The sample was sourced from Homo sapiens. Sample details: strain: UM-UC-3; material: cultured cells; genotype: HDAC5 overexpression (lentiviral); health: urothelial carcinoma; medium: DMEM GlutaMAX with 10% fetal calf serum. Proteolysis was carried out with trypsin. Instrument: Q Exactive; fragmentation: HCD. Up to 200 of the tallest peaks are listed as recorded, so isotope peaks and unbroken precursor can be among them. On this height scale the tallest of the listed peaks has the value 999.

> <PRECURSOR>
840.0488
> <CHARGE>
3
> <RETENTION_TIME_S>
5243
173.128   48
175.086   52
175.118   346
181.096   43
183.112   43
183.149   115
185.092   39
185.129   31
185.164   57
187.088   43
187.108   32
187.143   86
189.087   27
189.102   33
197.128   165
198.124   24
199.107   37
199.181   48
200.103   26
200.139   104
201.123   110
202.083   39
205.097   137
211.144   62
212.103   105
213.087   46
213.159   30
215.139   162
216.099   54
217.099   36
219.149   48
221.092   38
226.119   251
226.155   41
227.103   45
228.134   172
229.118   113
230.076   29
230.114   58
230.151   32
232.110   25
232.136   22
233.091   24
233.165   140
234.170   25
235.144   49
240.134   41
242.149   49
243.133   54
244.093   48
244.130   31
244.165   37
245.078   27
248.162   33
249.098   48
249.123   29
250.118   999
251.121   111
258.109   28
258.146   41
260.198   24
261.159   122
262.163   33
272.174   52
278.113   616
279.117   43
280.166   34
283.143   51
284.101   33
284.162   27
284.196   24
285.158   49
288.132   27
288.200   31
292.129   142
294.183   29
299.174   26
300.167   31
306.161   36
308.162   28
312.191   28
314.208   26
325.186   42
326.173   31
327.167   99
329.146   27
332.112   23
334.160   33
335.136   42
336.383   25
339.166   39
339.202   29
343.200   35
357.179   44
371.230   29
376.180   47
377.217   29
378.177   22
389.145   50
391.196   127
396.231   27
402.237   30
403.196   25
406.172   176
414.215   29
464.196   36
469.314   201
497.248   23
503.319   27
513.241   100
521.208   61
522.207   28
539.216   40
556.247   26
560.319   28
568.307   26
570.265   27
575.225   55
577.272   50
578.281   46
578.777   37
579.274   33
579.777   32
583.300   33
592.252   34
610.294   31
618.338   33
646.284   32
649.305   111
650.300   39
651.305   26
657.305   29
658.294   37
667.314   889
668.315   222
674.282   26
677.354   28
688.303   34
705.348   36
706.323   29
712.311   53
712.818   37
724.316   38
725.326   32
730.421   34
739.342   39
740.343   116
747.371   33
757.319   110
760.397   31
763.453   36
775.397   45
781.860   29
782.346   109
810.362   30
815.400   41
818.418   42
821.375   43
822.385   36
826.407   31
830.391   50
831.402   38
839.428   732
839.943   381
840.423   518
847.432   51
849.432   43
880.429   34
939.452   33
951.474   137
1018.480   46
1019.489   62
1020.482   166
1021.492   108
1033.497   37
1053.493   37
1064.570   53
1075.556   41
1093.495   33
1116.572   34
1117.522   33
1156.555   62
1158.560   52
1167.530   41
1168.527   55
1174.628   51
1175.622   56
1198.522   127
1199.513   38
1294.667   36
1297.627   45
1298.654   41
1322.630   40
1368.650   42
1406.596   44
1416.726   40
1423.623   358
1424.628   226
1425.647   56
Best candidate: [+57.0215]-GYIWNYGAIPQTWEDPGHNDK (40%)
Peak annotations:
m/z 376.180: y3
m/z 513.241: y4
m/z 570.265: y5
m/z 667.314: y6
m/z 334.160: y6++
m/z 782.346: y7
m/z 1198.522: y10
m/z 1423.623: y12
m/z 712.311: y12++
m/z 278.113: b2
m/z 391.196: b3
m/z 577.272: b4
m/z 244.130: y2-H2O
m/z 649.305: y6-H2O
m/z 1406.596: y12-NH3
m/z 674.282: b5-NH3
m/z 250.118: a2
m/z 242.149: int. GAI
m/z 292.129: int. YGA
m/z 327.167: int. PQT
m/z 335.136: int. NYG
m/z 339.202: int. IPQ
m/z 406.172: int. NYGA
m/z 414.215: int. IWN
m/z 521.208: int. PGHND
m/z 757.319: int. PQTWED
m/z 251.121: a2 M+1
m/z 279.117: b2 M+1
m/z 522.207: int. PGHND M+1
m/z 668.315: y6 M+1
m/z 712.818: y12++ M+1
m/z 1424.628: y12 M+1